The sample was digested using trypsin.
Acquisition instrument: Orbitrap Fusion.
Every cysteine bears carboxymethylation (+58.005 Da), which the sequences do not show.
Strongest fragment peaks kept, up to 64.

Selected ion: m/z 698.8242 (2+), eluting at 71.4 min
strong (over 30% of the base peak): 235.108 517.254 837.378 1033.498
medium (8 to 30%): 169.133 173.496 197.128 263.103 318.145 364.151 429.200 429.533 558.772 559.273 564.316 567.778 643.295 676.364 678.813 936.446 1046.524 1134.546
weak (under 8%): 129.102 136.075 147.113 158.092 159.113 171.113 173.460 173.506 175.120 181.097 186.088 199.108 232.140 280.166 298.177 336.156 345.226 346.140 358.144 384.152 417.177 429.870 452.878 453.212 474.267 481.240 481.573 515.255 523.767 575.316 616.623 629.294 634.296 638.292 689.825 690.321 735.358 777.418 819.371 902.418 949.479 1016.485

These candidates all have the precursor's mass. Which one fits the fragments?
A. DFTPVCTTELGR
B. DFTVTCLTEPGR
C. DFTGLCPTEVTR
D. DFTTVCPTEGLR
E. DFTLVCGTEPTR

A; DFTPVCTTELGR. b and y ions that find a matching peak: 14 for A, 9 for B, 7 for C, 10 for D and 7 for E.

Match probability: 99%
Peaks accounted for: 1033.498 = y(9) | 837.378 = y(7) | 235.108 = a(2) | 517.254 = y(9)++ | 263.103 = b(2) | 936.446 = y(8) | 169.133 = int(PV-CO) | 567.778 = y(10)++ | 559.273 = y(10)-H2O++ iso1 | 676.364 = y(6) | 558.772 = y(10)-H2O++ | 364.151 = b(3) | 197.128 = int(PV) | 1134.546 = y(10) | 575.316 = y(5) | 345.226 = y(3) | 232.140 = y(2) | 690.321 = precursor-H2O++ iso1 | 474.267 = y(4) | 280.166 = int(TPV-H2O) | 346.140 = b(3)-H2O | 358.144 = int(PVC) | 181.097 = int(TP-H2O) | 158.092 = y(1)-NH3 | 689.825 = precursor-H2O++ | 298.177 = int(TPV) | 175.120 = y(1) | 171.113 = int(LG) | 819.371 = y(7)-H2O | 199.108 = int(TP) | 336.156 = a(3)